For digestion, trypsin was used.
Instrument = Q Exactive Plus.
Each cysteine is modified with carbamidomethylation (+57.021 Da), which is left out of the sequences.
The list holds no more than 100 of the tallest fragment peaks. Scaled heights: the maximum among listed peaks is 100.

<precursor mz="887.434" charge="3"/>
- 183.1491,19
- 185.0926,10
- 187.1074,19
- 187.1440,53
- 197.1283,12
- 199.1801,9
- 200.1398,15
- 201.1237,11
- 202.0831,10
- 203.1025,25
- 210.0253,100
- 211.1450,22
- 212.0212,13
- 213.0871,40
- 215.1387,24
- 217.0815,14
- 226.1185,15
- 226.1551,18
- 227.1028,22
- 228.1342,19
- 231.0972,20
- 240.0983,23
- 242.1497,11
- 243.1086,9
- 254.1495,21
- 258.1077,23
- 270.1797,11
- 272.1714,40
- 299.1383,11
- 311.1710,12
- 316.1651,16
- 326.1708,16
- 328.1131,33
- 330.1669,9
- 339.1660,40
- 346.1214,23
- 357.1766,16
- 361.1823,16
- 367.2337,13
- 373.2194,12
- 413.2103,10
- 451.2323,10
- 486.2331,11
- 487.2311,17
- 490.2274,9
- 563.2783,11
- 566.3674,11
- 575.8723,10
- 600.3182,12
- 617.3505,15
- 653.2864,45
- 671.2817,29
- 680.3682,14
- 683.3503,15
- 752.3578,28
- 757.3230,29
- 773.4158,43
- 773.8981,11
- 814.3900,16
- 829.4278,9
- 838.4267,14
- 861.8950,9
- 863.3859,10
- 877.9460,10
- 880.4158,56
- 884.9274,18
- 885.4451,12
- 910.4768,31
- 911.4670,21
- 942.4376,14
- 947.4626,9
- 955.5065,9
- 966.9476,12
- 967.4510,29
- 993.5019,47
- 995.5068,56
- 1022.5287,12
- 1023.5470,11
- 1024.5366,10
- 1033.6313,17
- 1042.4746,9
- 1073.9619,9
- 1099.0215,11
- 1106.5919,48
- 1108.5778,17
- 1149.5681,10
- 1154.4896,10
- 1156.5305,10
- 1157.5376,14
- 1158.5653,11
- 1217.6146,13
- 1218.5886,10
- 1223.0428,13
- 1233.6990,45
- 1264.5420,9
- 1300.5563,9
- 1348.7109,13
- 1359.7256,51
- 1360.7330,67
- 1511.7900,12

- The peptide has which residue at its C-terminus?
  The residue is lysine (K).

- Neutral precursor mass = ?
  Mass (neutral) 2659.280 Da, computed as (m/z − 1.00728) × 3.

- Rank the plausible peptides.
  TEDPDLPAFYYDPLIHPISNTNK
Assignment confidence: 0.99
Also possible: n/a

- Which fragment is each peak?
  203.1025 (a2) | 213.0871 (b2-18) | 231.0972 (b2) | 316.1651 (internal PAF) | 326.1708 (internal PDL) | 328.1131 (b3-18) | 330.1669 (y6-17^2) | 346.1214 (b3) | 563.2783 (y5) | 617.3505 (y11^2) | 653.2864 (b6-18) | 671.2817 (b6) | 757.3230 (internal PAFYYD) | 773.4158 (y7) | 829.4278 (y14-17^2) | 910.4768 (y8) | 911.4670 (y15^2) | 995.5068 (y17^2) | 1023.5470 (y9) | 1149.5681 (y20-17^2) | 1233.6990 (y11) | 1348.7109 (y12) | 1511.7900 (y13)

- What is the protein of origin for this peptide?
  Pre-mRNA-processing-splicing factor 8A (PRP8A, Q9SSD2), residues 365 to 387; the same sequence is also encoded elsewhere (other genes: 2).